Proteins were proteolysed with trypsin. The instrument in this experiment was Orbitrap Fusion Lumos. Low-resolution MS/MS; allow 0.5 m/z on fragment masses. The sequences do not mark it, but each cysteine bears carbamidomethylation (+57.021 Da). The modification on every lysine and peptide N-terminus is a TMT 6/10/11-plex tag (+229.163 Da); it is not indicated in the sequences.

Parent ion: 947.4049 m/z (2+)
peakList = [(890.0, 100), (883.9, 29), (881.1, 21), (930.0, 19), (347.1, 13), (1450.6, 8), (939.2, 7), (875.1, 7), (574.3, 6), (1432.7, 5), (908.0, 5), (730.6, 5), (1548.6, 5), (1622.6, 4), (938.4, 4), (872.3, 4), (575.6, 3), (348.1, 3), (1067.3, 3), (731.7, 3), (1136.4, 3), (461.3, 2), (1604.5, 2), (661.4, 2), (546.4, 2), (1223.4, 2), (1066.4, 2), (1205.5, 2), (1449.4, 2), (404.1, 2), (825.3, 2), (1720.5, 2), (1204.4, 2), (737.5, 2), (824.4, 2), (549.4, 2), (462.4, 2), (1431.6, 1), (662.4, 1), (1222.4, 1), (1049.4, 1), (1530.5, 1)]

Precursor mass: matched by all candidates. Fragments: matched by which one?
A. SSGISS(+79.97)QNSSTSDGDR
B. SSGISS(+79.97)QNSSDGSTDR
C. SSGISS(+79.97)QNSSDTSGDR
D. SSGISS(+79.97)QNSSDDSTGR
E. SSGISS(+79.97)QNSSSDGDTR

Option A.

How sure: 85%
Not ruled out: SSGIS(+79.97)SQNSSTSDGDR 10%
Marked peaks (best match): 347.1 = y3, 461.3 = b3, 546.4 = a4, 574.3 = b4, 661.4 = b5, 662.4 = b5 isotope, 730.6 = b6-98, 731.7 = b6-98 isotope, 1066.4 = y10, 1432.7 = b12